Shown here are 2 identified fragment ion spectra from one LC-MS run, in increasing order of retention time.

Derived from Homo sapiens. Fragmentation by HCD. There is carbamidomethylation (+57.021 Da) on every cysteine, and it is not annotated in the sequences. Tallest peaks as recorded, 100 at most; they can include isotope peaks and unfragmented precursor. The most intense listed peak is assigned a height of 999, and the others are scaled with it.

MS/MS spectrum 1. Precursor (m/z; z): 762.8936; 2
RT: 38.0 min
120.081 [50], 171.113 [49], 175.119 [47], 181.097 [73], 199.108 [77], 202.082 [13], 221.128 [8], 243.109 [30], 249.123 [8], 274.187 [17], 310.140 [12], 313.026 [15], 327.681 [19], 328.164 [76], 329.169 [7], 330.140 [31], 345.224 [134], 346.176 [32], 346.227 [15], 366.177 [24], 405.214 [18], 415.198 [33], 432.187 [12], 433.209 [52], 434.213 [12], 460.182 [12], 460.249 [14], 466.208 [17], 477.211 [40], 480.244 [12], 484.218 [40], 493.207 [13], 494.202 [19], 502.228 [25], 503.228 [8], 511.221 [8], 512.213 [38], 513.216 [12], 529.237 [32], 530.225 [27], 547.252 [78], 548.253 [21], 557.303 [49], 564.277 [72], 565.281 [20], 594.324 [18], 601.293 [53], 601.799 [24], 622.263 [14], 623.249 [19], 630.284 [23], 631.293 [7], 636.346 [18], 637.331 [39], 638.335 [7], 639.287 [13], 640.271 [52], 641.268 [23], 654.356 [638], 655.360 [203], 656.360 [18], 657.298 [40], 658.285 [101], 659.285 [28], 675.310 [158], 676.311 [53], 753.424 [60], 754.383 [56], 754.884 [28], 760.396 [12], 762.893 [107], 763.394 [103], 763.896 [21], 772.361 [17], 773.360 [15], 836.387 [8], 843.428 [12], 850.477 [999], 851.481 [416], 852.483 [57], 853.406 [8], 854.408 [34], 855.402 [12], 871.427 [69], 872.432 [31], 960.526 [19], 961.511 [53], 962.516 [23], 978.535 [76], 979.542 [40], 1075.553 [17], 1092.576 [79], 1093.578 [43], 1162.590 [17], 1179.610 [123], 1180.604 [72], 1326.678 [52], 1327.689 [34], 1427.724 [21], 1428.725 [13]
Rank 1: PTFSNQPVPPDAVR, probability 0.99
Monoisotopic mass: 1523.7732 Da
Bonds covered: 13 of 13
Labelled peaks:
m/z 120.081: imm(F)
m/z 171.113: a2
m/z 175.119: y1
m/z 181.097: b2-H2O
m/z 199.108: b2
m/z 202.082: int(SN)
m/z 221.128: int(TF-CO)
m/z 243.109: int(NQ)
m/z 249.123: int(TF)
m/z 274.187: y2
m/z 310.140: int(PPD)
m/z 328.164: b3-H2O
m/z 329.169: b3-H2O iso1
m/z 330.140: int(SNQ)
m/z 345.224: y3
m/z 346.176: b3
m/z 346.227: y3 iso1
m/z 405.214: a4
m/z 415.198: b4-H2O
m/z 433.209: b4
m/z 434.213: b4 iso1
m/z 460.249: y4
m/z 477.211: int(FSNQ)
m/z 480.244: int(PPDAV)
m/z 529.237: b5-H2O
m/z 530.225: b5-NH3
m/z 547.252: b5
m/z 548.253: b5 iso1
m/z 557.303: y5
m/z 636.346: y6-H2O
m/z 637.331: y6-NH3
m/z 638.335: y6-NH3 iso1
m/z 654.356: y6
m/z 655.360: y6 iso1
m/z 656.360: y6 iso2
m/z 657.298: b6-H2O
m/z 658.285: b6-NH3
m/z 659.285: b6-NH3 iso1
m/z 675.310: b6
m/z 676.311: b6 iso1
m/z 753.424: y7
m/z 754.383: precursor-NH3^2
m/z 754.884: precursor-NH3^2 iso1
m/z 762.893: precursor^2
m/z 763.394: precursor^2 iso1
m/z 763.896: precursor^2 iso2
m/z 772.361: b7
m/z 773.360: b7 iso1
m/z 850.477: y8
m/z 851.481: y8 iso1
m/z 852.483: y8 iso2
m/z 854.408: b8-NH3
m/z 871.427: b8
m/z 872.432: b8 iso1
m/z 960.526: y9-H2O
m/z 961.511: y9-NH3
m/z 962.516: y9-NH3 iso1
m/z 978.535: y9
m/z 979.542: y9 iso1
m/z 1075.553: y10-NH3
m/z 1092.576: y10
m/z 1093.578: y10 iso1
m/z 1162.590: y11-NH3
m/z 1179.610: y11
m/z 1180.604: y11 iso1
m/z 1326.678: y12
m/z 1327.689: y12 iso1
m/z 1427.724: y13
m/z 1428.725: y13 iso1

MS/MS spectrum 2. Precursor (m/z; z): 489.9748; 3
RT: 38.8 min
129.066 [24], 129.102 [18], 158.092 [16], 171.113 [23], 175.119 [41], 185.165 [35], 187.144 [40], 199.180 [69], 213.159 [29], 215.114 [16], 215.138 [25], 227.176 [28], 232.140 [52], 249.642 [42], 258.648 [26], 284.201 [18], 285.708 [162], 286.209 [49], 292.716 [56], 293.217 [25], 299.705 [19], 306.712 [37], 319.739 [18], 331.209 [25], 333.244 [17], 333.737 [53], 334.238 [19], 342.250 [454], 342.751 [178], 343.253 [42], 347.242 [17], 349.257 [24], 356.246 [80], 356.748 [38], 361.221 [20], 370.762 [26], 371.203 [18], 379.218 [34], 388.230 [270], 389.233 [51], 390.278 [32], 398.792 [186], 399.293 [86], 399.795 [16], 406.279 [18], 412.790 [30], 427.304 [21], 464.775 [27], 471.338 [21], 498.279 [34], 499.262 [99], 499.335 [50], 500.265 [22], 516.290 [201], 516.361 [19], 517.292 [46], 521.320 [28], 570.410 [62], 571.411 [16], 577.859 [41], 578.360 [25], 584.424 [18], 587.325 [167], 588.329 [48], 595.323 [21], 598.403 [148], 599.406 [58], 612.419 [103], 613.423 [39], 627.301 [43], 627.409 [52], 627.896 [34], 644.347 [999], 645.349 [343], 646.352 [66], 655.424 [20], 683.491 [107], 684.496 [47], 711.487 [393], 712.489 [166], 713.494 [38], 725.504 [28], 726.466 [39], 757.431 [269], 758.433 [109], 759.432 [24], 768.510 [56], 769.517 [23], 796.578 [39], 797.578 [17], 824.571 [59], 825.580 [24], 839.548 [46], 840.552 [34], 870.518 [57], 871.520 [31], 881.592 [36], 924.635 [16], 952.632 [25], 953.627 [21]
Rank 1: RKTLVLIGAQGVGR, probability 0.99
Monoisotopic mass: 1466.9045 Da
Bonds covered: 10 of 13
Labelled peaks:
m/z 129.066: int(GA)
m/z 158.092: y1-NH3
m/z 171.113: int(IG)
m/z 175.119: y1
m/z 185.165: int(LV-CO)
m/z 187.144: int(TL-CO)
m/z 199.180: int(LI-CO)
m/z 213.159: int(LV)
m/z 215.114: y2-NH3
m/z 215.138: int(TL)
m/z 227.176: int(LI)
m/z 232.140: y2
m/z 258.648: y5^2
m/z 299.705: b5^2
m/z 331.209: y3
m/z 347.242: b6-H2O^2
m/z 356.246: b6^2
m/z 356.748: b6^2 iso1
m/z 371.203: y4-NH3
m/z 379.218: y8^2
m/z 388.230: y4
m/z 389.233: y4 iso1
m/z 412.790: b7^2
m/z 471.338: a4
m/z 499.262: y5-NH3
m/z 499.335: b4
m/z 500.265: y5-NH3 iso1
m/z 516.290: y5
m/z 517.292: y5 iso1
m/z 570.410: a5
m/z 571.411: a5 iso1
m/z 587.325: y6
m/z 588.329: y6 iso1
m/z 598.403: b5
m/z 599.406: b5 iso1
m/z 644.347: y7
m/z 645.349: y7 iso1
m/z 646.352: y7 iso2
m/z 683.491: a6
m/z 684.496: a6 iso1
m/z 711.487: b6
m/z 712.489: b6 iso1
m/z 713.494: b6 iso2
m/z 757.431: y8
m/z 758.433: y8 iso1
m/z 759.432: y8 iso2
m/z 796.578: a7
m/z 797.578: a7 iso1
m/z 824.571: b7
m/z 825.580: b7 iso1
m/z 870.518: y9
m/z 871.520: y9 iso1
m/z 881.592: b8
m/z 924.635: a9
m/z 952.632: b9
m/z 953.627: b9 iso1